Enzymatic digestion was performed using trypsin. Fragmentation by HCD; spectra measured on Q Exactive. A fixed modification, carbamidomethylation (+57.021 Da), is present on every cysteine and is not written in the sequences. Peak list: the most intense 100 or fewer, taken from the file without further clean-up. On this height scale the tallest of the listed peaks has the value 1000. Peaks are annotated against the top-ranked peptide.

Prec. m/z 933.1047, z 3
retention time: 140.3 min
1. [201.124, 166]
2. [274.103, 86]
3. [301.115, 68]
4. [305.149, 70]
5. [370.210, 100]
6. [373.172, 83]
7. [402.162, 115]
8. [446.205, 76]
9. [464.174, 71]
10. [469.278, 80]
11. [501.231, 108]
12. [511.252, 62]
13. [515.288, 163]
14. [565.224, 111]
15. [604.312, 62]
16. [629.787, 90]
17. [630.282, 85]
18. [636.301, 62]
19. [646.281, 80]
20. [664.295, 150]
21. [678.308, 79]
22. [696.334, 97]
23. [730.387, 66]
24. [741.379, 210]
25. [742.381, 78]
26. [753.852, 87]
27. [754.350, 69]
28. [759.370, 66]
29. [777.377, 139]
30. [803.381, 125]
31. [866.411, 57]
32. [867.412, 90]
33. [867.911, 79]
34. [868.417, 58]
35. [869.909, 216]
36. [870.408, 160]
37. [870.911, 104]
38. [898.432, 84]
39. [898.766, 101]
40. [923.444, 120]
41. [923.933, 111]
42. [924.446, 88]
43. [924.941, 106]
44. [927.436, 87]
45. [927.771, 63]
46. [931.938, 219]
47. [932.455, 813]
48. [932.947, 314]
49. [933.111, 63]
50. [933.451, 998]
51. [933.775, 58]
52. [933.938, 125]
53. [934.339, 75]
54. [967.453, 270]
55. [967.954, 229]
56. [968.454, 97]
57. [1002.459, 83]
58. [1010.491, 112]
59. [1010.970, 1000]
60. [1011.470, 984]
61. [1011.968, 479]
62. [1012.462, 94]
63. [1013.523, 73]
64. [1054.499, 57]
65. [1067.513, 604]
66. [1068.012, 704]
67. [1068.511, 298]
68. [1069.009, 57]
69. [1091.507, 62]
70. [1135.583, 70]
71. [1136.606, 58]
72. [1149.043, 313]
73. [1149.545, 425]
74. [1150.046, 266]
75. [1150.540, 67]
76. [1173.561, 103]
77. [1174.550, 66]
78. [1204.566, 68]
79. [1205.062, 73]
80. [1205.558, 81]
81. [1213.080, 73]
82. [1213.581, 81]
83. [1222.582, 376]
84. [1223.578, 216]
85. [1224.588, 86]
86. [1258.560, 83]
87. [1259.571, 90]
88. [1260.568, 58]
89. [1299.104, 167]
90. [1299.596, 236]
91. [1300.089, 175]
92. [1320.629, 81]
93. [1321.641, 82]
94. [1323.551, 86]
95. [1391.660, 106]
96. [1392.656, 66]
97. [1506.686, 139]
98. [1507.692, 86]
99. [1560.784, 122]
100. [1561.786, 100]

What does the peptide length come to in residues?
The peptide has 26 residues.

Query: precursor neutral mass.
2796.292 Da, found by subtracting 1.00728 from the m/z and multiplying the difference by 3.

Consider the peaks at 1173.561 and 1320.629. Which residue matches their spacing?
The difference is 147.068, which corresponds to phenylalanine (F), residue mass 147.068.

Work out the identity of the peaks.
b2+	201.124
int. TGD	274.103
int. GDQ	301.115
int. GSKP	370.210
b4+	373.172
int. TGDQ	402.162
b5+	501.231
y5+	515.288
a6+	636.301
b6-H2O+	646.281
b6+	664.295
y13++	696.334
y7+	741.379
y7+ isotope	742.381
y14++	753.852
y14++ isotope	754.350
b7-H2O+	759.370
b7+	777.377
y15++	803.381
y16++	867.412
y16++ isotope	867.911
y16++ 2nd isotope	868.417
precursor-NH3+++	927.436
precursor-NH3+++ isotope	927.771
precursor+++	933.111
y18++	967.453
y18++ isotope	967.954
y18++ 2nd isotope	968.454
y19-NH3++	1002.459
y19++	1010.970
y19++ isotope	1011.470
y19++ 2nd isotope	1011.968
y19++ 3rd isotope	1012.462
y10+	1013.523
y20++	1067.513
y20++ isotope	1068.012
y20++ 2nd isotope	1068.511
y20++ 3rd isotope	1069.009
y21++	1149.043
y21++ isotope	1149.545
y21++ 2nd isotope	1150.046
y21++ 3rd isotope	1150.540
y11+	1173.561
b11-H2O+	1174.550
y22-NH3++	1204.566
y22-NH3++ isotope	1205.062
y22-NH3++ 2nd isotope	1205.558
y22++	1213.080
y22++ isotope	1213.581
y24++	1299.104
y24++ isotope	1299.596
y24++ 2nd isotope	1300.089
y12+	1320.629
y12+ isotope	1321.641
y13+	1391.660
y13+ isotope	1392.656
y14+	1506.686
y14+ isotope	1507.692

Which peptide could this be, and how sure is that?
#1 VTGDQYISAEQVN[+0.9840]AFCGSKPEPEAAK [0.99]

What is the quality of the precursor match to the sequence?
Theoretical m/z 933.1044; mass error +0.4 ppm.

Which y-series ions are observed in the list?
y5, y7, y10, y11, y12, y13, y14, y15, y16, y18, y19, y20, y21, y22 and y24.

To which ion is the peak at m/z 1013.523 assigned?
The ion y10+ accounts for m/z 1013.523: the last 10 residues (GSKPEPEAAK), charge 1+.